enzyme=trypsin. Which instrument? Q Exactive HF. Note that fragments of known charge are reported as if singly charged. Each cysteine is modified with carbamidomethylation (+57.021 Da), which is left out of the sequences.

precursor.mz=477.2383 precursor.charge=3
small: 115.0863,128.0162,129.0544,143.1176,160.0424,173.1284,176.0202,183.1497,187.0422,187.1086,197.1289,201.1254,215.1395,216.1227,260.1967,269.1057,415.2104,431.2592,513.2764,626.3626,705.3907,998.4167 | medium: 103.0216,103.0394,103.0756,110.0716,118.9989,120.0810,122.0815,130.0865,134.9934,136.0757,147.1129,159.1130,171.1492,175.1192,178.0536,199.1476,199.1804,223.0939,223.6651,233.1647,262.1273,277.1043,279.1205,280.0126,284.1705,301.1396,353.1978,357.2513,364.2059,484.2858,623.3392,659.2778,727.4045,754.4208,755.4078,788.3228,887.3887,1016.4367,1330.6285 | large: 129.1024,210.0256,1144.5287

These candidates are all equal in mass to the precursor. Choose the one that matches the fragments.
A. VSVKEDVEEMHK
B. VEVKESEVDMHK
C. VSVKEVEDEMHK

Candidate C: VSVKEVEDEMHK. Ion types: b and y; matched: 8 for A, 4 for B and 10 for C.

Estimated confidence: firm
Peak identities: 147.1129 = y1, 284.1705 = y2, 415.2104 = y3, 659.2778 = y5, 788.3228 = y6, 887.3887 = y7, 1016.4367 = y8, 1144.5287 = y9, 1330.6285 = y11, 187.1086 = b2, 129.1024 = y1-H2O, 130.0865 = y1-NH3, 998.4167 = y8-H2O, 159.1130 = a2, 110.0716 = immonium H